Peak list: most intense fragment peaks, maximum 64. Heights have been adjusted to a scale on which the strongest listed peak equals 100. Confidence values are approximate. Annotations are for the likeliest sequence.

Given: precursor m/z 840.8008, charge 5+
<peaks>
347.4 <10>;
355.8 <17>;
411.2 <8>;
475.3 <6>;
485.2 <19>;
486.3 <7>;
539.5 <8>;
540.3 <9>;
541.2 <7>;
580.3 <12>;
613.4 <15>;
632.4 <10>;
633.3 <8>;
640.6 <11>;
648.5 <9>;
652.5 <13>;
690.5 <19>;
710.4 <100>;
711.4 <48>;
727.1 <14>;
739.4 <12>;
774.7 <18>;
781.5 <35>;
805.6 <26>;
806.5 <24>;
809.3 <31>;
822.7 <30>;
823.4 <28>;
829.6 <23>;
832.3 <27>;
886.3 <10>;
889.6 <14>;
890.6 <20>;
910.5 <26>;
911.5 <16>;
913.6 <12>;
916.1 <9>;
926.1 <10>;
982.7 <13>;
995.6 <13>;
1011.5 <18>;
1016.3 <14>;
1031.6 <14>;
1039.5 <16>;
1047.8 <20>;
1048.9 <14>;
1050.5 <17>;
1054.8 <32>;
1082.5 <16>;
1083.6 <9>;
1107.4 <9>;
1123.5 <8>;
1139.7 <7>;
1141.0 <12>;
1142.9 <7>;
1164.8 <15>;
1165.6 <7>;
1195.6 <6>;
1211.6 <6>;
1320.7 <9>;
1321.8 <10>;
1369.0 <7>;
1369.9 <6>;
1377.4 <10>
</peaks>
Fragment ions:
485.2	y3
613.4	y4
710.4	y5
355.8	y5++
781.5	y6
910.5	y7
1320.7	y11
774.7	y13++
889.6	y15++
1054.8	y18++
1139.7	b10-NH3
1195.6	b11-H2O
486.3	y3 13C
711.4	y5 13C
911.5	y7 13C
Likeliest peptide: N(+0.98)PFNKPNIETGENHNGQSISNEN(+0.98)DVKPISIEAPQFYR (very low, 10%) or NPFNKPNIETGENHN(+0.98)GQSISNEN(+0.98)DVKPISIEAPQFYR (very low, 10%) or N(+0.98)PFNKPNIETGENHN(+0.98)GQSISNENDVKPISIEAPQFYR (very low, 10%)
Too few site-determining ions to place the modification firmly.
Neutral mass: 4198.968 Da

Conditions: Species: Saccharomyces cerevisiae. Sample details: material: Snf2-GFP affinity purification; extract: GFP nanobody pull-down, in-gel trypsin digest. Proteolysis was carried out with trypsin. Spectrometer: Orbitrap Fusion. MS2 resolution: low (0.5 m/z tolerance).